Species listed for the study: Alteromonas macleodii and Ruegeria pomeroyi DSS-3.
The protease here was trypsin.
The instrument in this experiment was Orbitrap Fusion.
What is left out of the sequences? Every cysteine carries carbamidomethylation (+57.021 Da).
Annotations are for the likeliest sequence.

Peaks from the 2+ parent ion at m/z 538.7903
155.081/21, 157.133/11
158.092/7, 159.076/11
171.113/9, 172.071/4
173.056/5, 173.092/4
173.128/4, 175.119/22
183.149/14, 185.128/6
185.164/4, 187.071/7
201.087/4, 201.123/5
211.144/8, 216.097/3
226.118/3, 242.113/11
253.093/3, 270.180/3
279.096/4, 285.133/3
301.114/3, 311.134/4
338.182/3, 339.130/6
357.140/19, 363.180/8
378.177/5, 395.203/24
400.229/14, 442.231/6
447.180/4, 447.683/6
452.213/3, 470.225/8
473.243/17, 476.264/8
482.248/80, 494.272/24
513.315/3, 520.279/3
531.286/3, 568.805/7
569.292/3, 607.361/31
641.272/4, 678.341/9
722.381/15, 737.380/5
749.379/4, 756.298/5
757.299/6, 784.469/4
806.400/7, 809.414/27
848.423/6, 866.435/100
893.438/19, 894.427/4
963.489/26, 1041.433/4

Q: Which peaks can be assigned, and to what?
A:
155.081  internal PG
158.092  y1-NH3+
175.119  y1+
183.149  a2+
211.144  b2+
242.113  internal PGS
270.180  internal LVG
338.182  y2+
357.140  internal PGSD
378.177  y3-NH3+
395.203  y3+
442.231  a5+
452.213  b5-H2O+
470.225  b5+
473.243  y9-H2O++
476.264  y4-H2O+
482.248  y9++
494.272  y4+
569.292  internal PGSDLV
607.361  y5+
722.381  y6+
809.414  y7+
848.423  y8-H2O+
866.435  y8+
963.489  y9+

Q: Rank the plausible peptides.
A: LPGSDLVGYR [99%]

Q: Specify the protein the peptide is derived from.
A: 2''-deoxycytidine 5''-triphosphate deaminase-like protein (SPO2498, Q5LQJ2, Ruegeria pomeroyi), residues 200 to 209.

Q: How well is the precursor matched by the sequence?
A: Theoretical m/z = 538.7904, thus error = -0.2 ppm.

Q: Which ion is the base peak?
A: The identity of the m/z 866.435 peak is y8+: the last 8 residues (GSDLVGYR), charge 1+.

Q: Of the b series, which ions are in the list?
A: b2 and b5.